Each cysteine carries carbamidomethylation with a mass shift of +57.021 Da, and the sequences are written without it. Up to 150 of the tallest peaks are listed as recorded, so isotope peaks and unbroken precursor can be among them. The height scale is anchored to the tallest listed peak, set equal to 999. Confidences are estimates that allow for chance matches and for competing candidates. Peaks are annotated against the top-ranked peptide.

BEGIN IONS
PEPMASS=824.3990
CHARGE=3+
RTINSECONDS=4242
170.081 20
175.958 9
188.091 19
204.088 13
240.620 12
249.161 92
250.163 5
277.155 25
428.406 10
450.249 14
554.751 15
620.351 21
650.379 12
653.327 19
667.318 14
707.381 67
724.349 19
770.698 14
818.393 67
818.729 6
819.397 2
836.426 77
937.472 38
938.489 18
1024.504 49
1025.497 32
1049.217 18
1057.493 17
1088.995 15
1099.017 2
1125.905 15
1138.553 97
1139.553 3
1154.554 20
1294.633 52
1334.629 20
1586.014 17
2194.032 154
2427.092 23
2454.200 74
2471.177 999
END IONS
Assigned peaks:
450.25  y3
620.35  y5
707.38  y6
836.43  y7
937.47  y8
1024.50  y9
1138.55  y10
1294.63  y12
1154.55  y20^2
277.16  b2
667.32  b11^2
724.35  b12^2
818.39  b14^2
1089.00  y19-H2O^2
249.16  a2
2471.18  precursor
250.16  a2+i
1139.55  y10+i
Best candidate: YLEENREKDGVNSTESGLQFR [secure, 99%]
PTMs: none; Monoisotopic mass: 2470.1724 Da; Precursor neutral mass: 2470.175 Da; Stretches of unproven order: E3-D9, G10-V11, G17-L18, Q19-R21

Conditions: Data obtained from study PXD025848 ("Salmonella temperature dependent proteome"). Taxon: Salmonella enterica subsp. enterica serovar Typhimurium str. 14028S. Sample details: strain: 14028s (NCTC 12023); genotype: wild type; material: whole cell lysate; treatment: growth temperature 20 °C; medium: LB medium. Digestion protease: trypsin. Acquisition instrument: Q Exactive.